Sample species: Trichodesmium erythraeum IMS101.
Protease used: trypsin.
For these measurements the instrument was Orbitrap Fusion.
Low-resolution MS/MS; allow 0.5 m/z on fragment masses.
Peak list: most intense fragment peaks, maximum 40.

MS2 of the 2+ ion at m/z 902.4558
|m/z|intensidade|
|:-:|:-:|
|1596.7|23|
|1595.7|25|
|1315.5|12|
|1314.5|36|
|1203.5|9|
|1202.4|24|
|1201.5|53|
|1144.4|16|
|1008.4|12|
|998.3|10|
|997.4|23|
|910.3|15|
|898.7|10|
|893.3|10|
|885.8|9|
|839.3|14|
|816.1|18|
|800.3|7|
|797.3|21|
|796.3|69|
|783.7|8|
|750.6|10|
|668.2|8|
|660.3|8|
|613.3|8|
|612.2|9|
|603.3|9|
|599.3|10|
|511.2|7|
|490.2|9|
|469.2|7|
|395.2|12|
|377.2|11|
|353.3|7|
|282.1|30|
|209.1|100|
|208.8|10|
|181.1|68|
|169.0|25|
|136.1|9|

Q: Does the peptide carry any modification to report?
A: No, there is none to report.

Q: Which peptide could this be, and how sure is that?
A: HAPAILGFSNPSTNSYK
Posterior probability: 99%
Close rivals: -

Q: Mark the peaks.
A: 136.1 (imm(Y)), 181.1 (a2), 209.1 (b2), 377.2 (b4), 395.2 (b8-H2O²⁺), 490.2 (b5), 511.2 (y4), 603.3 (b6), 612.2 (y5), 660.3 (b7), 796.3 (y7), 797.3 (y7 13C), 910.3 (y8), 997.4 (y9), 998.3 (y9 13C), 1008.4 (b10), 1144.4 (y10), 1201.5 (y11), 1202.4 (y11 13C), 1314.5 (y12), 1315.5 (y12 13C), 1595.7 (y15), 1596.7 (y15 13C)